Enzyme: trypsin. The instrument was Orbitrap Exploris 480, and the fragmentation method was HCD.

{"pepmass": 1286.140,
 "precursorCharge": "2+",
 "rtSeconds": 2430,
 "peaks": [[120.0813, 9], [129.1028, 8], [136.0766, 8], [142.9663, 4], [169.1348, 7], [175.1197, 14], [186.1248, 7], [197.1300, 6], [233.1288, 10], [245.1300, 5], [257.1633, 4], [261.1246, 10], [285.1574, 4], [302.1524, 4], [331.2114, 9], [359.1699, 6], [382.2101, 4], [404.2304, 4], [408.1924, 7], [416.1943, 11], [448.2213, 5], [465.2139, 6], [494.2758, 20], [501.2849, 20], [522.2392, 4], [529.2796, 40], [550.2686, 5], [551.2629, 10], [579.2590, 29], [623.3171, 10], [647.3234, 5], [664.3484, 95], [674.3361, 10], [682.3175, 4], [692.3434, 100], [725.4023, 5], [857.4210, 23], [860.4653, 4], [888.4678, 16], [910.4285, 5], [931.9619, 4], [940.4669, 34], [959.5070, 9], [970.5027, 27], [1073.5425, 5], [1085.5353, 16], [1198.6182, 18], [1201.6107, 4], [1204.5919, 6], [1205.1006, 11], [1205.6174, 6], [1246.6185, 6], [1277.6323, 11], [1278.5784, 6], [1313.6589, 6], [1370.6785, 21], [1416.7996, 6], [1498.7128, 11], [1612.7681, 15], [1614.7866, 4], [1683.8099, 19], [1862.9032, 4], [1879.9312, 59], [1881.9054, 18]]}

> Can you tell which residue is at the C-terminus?
R (arginine).

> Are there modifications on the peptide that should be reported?
None.

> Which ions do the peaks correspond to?
y1+ +R at 175.1197 | y3+ +GV at 331.2114 | y4+ +Y at 494.2758 | y5+ +E at 623.3171 | y7+ +YA at 857.4210 | y8+ +I at 970.5027 | y9+ +D at 1085.5353 | y10+ +I at 1198.6182 | y11+ +D at 1313.6589 | y12+ +G at 1370.6785 | y13+ +Q at 1498.7128 | y14+ +N at 1612.7681 | y15+ +A at 1683.8099 | y17+ +PV at 1879.9312 | y17++ at 940.4669 | y23++ at 1204.5919 | b2+ +YP at 261.1246 | b3+ +F at 408.1924 | b4+ +G at 465.2139 | b5+ +G at 522.2392 | b6+ +G at 579.2590 | b7+ +I at 692.3434 | b9+ +PV at 888.4678 | b10+ +A at 959.5070 | b11+ +N at 1073.5425 | b12+ +Q at 1201.6107 | y2-NH3+ at 257.1633 | y17-NH3+ at 1862.9032 | y17-NH3++ at 931.9619 | b7-H2O+ at 674.3361 | a2+ at 233.1288 | a6+ at 551.2629 | a7+ at 664.3484 | a9+ at 860.4653 | p-NH3++ at 1277.6323 | int. PV-CO at 169.1348 | int. PV at 197.1300 | int. PF at 245.1300 | int. VAN at 285.1574 | int. PFG at 302.1524 | int. PVAN at 382.2101 | int. PFGGG at 416.1943 | int. PFGGGI at 529.2796 | immonium F at 120.0813 | immonium Y at 136.0766 | y23++ isotope at 1205.1006

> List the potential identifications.
YPFGGGIPVANQGDIDIYAEYGVR
Assignment confidence: firm

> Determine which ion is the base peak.
Ion b7+ is the peak at m/z 692.3434: the first 7 residues (YPFGGGI), charge 1+.

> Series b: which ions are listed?
b2, b3, b4, b5, b6, b7, b9, b10, b11 and b12.

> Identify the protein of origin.
Tetrahydromethanopterin S-methyltransferase subunit E (mtrE, Q6LWZ4, Methanococcus maripaludis), residues 196 to 219.

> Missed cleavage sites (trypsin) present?
None were missed.